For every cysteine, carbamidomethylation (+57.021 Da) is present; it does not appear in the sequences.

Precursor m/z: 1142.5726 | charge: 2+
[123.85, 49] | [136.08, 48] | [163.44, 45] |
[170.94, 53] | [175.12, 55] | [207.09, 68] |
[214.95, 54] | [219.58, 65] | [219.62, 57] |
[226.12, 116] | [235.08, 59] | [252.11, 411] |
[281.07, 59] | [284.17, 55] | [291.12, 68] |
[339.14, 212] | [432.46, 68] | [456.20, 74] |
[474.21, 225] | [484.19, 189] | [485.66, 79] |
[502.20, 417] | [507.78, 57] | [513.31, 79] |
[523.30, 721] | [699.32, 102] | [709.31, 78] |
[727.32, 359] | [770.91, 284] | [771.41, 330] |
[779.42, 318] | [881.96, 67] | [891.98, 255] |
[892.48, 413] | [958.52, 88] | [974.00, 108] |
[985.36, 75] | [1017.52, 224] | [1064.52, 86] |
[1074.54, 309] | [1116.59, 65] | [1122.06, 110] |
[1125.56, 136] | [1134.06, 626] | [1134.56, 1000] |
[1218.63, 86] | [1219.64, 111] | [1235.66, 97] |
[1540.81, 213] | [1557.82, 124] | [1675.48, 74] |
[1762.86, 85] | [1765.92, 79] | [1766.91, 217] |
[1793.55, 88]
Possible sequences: {"HNSYPQPPQPYPAQRPPGPR": 0.90}
Mods: none
Molecular formula: C103H150N32O28
Mass error: +0.4 ppm
Explained intensity: 73%
Source protein: Kinesin-like protein KIF1C (KIF1C, O43896)
Protein positions: 1058-1077
Interpreted peaks: prec-NH3++ isotope 1134.56, y5 523.30, prec-NH3++ 1134.06, b4 502.20, y16++ isotope 892.48, b2 252.11, b6 727.32, y14-NH3++ isotope 771.41, y14++ 779.42, y14-NH3++ 770.91, y16++ 891.98, a4 474.21, y14-NH3 1540.81, b3 339.14, b4-H2O 484.19, y14 1557.82, internal PQ 226.12, y11-NH3 isotope 1219.64, a6 699.32, y11 1235.66, y9-NH3 958.52, y11-NH3 1218.63, y16-NH3 1765.92, b6-H2O 709.31, b2-NH3 235.08, y1 175.12, imm. Y 136.08

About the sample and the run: The enzyme used for digestion was trypsin. What were the spectra measured on? Orbitrap Fusion.